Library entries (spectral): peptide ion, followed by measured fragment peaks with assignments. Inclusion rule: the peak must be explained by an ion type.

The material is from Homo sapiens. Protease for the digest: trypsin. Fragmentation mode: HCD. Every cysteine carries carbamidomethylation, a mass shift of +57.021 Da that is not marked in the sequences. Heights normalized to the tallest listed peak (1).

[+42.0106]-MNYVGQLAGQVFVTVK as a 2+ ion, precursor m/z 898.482
101.072 | 0.236 "imm Q"; 104.054 | 0.160 "imm M"; 120.082 | 0.656 "imm F"; 129.103 | 0.382 "y1-H2O"; 130.087 | 0.247 "y1-NH3"; 136.076 | 0.475 "imm Y";
146.064 | 0.085 "a1"; 147.114 | 0.522 "y1"; 157.098 | 0.203 "internal-VG"; 173.129 | 0.169 "internal-VT-CO"; 174.059 | 0.510 "b1"; 201.124 | 0.153 "internal-VT";
228.136 | 0.075 "internal-QV"; 242.152 | 0.199 "internal-QL"; 250.121 | 0.171 "internal-NY-CO"; 278.115 | 0.076 "internal-NY"; 285.156 | 0.155 "internal-VGQ"; 288.102 | 1.000 "b2";
299.174 | 0.086 "internal-GQL"; 347.230 | 0.377 "y3"; 423.170 | 0.472 "a3"; 451.167 | 1.000 "b3"; 550.235 | 0.474 "b4"; 593.368 | 0.161 "y5";
848.394 | 0.090 "b7"; 877.513 | 0.400 "y8"; 948.557 | 0.351 "y9"; 1246.731 | 0.326 "y12"
How sure: very strong

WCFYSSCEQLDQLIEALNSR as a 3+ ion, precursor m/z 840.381
101.071 | 0.435 "imm Q"; 102.055 | 0.404 "imm E"; 120.081 | 0.866 "imm F"; 133.043 | 0.311 "imm C(cam)"; 136.076 | 0.860 "imm Y"; 159.093 | 0.474 "imm W";
175.119 | 0.500 "y1"; 202.081 | 0.087 "internal-NS"; 215.139 | 0.558 "internal-IE-CO"; 228.134 | 0.084 "internal-LN"; 240.097 | 0.105 "internal-EQ-H2O"; 242.149 | 0.122 "internal-QL";
243.134 | 0.089 "internal-IE"; 244.093 | 0.287 "internal-DQ"; 251.104 | 0.097 "internal-YS"; 258.108 | 0.088 "internal-EQ"; 290.080 | 0.128 "internal-CE"; 347.118 | 0.444 "b2";
357.178 | 0.126 "internal-QLD"; 359.167 | 0.159 "y3-NH3"; 376.194 | 0.430 "y3"; 472.248 | 0.092 "y4-NH3"; 489.277 | 0.339 "y4"; 494.184 | 0.277 "b3";
560.315 | 0.583 "y5"; 689.358 | 1.000 "y6"; 802.443 | 0.717 "y7"; 915.527 | 0.278 "y8"; 1026.558 | 0.095 "y9-NH3"; 1158.606 | 0.161 "y10"
How sure: very strong